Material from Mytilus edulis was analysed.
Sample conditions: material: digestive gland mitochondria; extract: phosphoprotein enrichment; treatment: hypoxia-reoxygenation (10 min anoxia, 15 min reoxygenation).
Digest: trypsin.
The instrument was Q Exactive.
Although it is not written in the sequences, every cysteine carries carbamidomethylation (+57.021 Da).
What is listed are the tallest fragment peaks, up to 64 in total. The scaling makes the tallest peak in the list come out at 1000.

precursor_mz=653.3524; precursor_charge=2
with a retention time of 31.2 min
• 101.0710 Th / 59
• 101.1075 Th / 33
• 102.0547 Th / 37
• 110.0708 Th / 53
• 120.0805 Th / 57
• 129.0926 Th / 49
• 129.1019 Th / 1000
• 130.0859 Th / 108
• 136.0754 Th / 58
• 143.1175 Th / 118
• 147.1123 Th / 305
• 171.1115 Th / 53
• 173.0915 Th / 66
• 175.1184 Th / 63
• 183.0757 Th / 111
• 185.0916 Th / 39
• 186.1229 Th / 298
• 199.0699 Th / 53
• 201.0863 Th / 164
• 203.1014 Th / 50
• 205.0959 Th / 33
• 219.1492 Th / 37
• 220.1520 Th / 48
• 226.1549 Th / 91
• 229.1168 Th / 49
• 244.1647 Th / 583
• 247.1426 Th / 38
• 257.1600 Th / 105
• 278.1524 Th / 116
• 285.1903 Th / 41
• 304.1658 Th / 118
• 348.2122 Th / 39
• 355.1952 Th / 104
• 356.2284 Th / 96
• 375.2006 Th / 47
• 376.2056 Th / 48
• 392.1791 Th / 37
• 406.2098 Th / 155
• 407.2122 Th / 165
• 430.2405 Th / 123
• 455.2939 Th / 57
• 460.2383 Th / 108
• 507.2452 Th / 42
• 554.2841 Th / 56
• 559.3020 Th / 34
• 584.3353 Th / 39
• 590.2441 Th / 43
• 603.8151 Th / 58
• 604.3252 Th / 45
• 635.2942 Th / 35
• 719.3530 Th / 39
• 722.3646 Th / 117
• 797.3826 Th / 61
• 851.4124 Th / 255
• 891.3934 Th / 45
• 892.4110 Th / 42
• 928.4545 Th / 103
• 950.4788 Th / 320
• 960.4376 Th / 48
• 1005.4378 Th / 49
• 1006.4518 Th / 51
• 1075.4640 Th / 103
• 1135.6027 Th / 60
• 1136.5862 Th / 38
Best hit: VAGKVEYVSEPK
Estimated probability: 90%
Next best: none in contention
Chemical formula: C59H96N14O19 | Precursor error: -5.6 ppm | Explained intensity: 57% | Backbone bonds with an ion: 9 of 11 | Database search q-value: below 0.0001 | Protein: LIM zinc-binding domain-containing protein (MEDL_68102, A0A8S3VFX6) | Position in protein: 133-144 | Protein's organism: Mytilus edulis | Observed mass: 1304.690 Da
Peak labels: 101.11 = imm. K, 102.05 = imm. E, 129.10 = y1-H2O, 130.09 = y1-NH3, 136.08 = imm. Y, 143.12 = a2, 147.11 = y1, 171.11 = b2, 226.15 = y2-H2O, 244.16 = y2, 257.16 = int(AGK), 285.19 = int(GKV), 355.20 = y3-H2O, 356.23 = b4, 392.18 = int(VEY), 455.29 = b5, 460.24 = y4, 559.30 = y5, 584.34 = b6, 603.82 = y11 2+, 722.36 = y6, 851.41 = y7, 950.48 = y8, 1135.60 = y10